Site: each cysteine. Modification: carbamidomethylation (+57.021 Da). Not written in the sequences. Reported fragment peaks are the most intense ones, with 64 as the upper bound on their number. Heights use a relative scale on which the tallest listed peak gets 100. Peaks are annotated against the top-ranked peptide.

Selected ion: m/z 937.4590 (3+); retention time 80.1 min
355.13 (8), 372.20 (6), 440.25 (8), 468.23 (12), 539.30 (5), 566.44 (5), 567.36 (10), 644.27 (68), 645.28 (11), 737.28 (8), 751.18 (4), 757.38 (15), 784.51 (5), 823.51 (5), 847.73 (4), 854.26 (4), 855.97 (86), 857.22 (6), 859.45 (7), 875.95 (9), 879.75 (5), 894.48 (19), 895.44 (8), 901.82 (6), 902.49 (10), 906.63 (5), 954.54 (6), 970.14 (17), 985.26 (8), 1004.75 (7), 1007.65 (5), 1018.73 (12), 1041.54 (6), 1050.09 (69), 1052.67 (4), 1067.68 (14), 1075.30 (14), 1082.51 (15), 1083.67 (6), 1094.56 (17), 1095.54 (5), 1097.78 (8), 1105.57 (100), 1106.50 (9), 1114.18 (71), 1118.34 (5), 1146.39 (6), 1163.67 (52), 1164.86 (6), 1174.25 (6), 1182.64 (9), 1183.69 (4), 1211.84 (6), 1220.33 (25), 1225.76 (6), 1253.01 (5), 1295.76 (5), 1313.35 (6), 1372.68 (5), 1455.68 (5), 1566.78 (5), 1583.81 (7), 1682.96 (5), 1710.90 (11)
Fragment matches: 355.13 -> b3-NH3, 372.20 -> b3, 468.23 -> b4-NH3, 567.36 -> b5-NH3, 644.27 -> y5, 645.28 -> y5 M+1, 757.38 -> y6, 784.51 -> b13-H2O++, 855.97 -> y14++, 875.95 -> y21+++, 894.48 -> y7, 895.44 -> y7 M+1, 902.49 -> b15++, 970.14 -> y16++, 1007.65 -> y8, 1018.73 -> b17-H2O++, 1050.09 -> y17++, 1075.30 -> b18-H2O++, 1082.51 -> b9-H2O, 1083.67 -> b9-H2O M+1, 1094.56 -> y9, 1095.54 -> y9 M+1, 1114.18 -> y18++, 1163.67 -> y19++, 1220.33 -> y20++, 1313.35 -> y21++, 1372.68 -> y11, 1710.90 -> y14
Best match: QGWLVQCLDPLQFMSLHIPEENR, probability 0.99
PTMs: only the fixed ones
Precursor mass error: -4.6 ppm
Intensity explained: 65%
Backbone bonds with an ion: 13 of 22
Order not fixed by the main ion series: Q1-G2, L8-D9, P10-Q12, F13-M14, P19-R23

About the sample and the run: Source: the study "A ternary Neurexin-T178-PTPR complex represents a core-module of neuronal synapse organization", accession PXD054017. Species listed for the study: Mus musculus and Rattus norvegicus. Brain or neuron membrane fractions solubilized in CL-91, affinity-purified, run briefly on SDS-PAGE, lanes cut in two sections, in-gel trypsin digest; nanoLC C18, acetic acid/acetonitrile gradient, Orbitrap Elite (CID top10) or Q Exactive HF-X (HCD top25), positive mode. Recorded for this sample: material: brain membrane fraction; treatment: affinity purification with anti-GBRG2; method: Orbitrap Elite, CID top10. The peptides result from digestion with trypsin. Fragment tolerance: 0.5 m/z.